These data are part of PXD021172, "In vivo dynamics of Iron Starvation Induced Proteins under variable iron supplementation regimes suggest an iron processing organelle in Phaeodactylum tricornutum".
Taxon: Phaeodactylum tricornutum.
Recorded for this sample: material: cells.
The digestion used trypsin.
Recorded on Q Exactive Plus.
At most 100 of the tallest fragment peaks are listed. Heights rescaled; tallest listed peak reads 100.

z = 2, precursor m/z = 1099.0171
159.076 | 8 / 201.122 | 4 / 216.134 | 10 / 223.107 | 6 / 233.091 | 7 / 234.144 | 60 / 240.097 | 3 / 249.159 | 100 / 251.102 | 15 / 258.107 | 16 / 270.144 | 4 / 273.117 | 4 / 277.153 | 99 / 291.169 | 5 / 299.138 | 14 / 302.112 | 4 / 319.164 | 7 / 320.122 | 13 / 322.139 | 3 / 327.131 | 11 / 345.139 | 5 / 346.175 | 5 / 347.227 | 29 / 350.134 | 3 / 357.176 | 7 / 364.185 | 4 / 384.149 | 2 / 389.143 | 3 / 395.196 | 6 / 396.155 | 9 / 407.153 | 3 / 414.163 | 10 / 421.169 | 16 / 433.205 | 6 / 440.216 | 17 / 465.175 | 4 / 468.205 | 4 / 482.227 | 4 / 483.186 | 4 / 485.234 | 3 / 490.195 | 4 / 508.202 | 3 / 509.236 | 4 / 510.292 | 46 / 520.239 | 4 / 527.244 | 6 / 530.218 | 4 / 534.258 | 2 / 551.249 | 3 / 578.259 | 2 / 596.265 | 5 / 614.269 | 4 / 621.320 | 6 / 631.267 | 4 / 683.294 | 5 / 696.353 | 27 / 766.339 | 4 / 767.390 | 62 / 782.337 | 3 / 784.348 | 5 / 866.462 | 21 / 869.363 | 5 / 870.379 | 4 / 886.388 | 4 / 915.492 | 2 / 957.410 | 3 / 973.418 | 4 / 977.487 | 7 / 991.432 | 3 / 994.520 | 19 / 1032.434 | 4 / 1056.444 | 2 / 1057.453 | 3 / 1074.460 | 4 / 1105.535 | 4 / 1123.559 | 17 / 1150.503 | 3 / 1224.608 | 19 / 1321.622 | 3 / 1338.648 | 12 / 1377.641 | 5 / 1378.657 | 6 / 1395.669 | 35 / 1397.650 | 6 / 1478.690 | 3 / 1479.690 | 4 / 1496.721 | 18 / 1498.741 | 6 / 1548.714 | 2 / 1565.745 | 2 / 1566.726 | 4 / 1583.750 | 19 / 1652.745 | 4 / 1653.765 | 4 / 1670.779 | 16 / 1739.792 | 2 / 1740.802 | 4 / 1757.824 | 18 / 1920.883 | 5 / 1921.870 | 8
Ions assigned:
y2 234.144
y3 347.227
y4 510.292
y5 696.353
y6 767.390
y7 866.462
y8 994.520
y9 1123.559
y10 1224.608
y11 1338.648
y12 1395.669
y13 1496.721
y14 1583.750
y15 1670.779
y16 1757.824
y17 1920.883
b2 277.153
b3 440.216
b4 527.244
b9 973.418
b10 1074.460
y2-H2O 216.134
y8-NH3 977.487
y11-NH3 1321.622
y13-NH3 1479.690
y14-H2O 1565.745
y14-NH3 1566.726
y15-NH3 1653.765
y16-H2O 1739.792
b4-H2O 509.236
b5-H2O 596.265
b7-H2O 784.348
a2 249.159
TG internal 159.076
IS internal 201.122
YS-CO internal 223.107
YS-H2O internal 233.091
EQ-H2O internal 240.097
YS internal 251.102
EQ internal 258.107
TGN internal 273.117
YY-CO internal 299.138
E[Carbamidomethyl]Y-CO internal 322.139
YY internal 327.131
NTE internal 345.139
YIS-H2O internal 346.175
E[Carbamidomethyl]Y internal 350.134
EQV internal 357.176
YIS internal 364.185
YYS-H2O internal 396.155
YYS internal 414.163
AE[Carbamidomethyl]Y internal 421.169
QVAE[Carbamidomethyl] internal 485.234
VAE[Carbamidomethyl]Y internal 520.239
y16-H2O 13C 1740.802
Peptide: IYYSSSTGNTEQVAE[Carbamidomethyl]YISK
Estimated probability: 0.90
Alternatives: none
Modified residues: carbamidomethylation on E15; Theoretical neutral mass: 2196.0223 Da; Mass error: -1.2 ppm; Matched intensity: 82%; From protein: Flavodoxin-like domain-containing protein (PTTT1_LOCUS35102, A0A8J9X989); Residues: 41-59; Organism: Phaeodactylum tricornutum; Residues the ladder does not order: I1-Y2, S18-K19